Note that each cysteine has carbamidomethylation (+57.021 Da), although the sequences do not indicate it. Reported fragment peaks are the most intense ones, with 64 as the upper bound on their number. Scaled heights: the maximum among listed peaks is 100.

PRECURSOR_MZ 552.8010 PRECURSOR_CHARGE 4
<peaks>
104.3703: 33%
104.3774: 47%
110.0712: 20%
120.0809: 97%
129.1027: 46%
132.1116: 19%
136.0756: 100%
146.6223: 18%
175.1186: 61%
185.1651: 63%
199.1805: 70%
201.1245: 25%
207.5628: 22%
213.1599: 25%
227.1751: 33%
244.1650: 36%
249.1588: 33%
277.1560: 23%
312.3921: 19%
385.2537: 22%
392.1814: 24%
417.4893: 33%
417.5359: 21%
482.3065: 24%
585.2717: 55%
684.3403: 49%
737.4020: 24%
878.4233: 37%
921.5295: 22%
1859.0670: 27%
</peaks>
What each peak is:
136.0756  immonium Y
175.1186  y1
585.2717  b5
684.3403  b6
737.4020  y6
392.1814  YLD internal
921.5295  y8
385.2537  y3
110.0712  immonium H
Suggested sequence: RQDGQVIYLDVALSHQPIR 0.90
Molecular formula: C97H158N30O29; Calculated mass: 2207.1811 Da; Mass error: -2.8 ppm; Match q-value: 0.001; Protein match: Transcriptional regulator, IclR family, C-terminal domain protein (L490_0733, A0ABR4RGC7); Residues: 104-122; Order not fixed by the main ion series: R1-Q5, I7-V11, A12-L13, S14-Q16, P17-I18

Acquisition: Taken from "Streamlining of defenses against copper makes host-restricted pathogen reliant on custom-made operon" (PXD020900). Derived from Bordetella bronchiseptica. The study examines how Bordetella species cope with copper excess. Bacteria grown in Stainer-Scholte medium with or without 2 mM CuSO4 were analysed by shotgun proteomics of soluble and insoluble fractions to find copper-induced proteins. Sample conditions: material: cells; medium: Stainer-Scholte medium. The digest was prepared with trypsin. Which instrument? Q Exactive.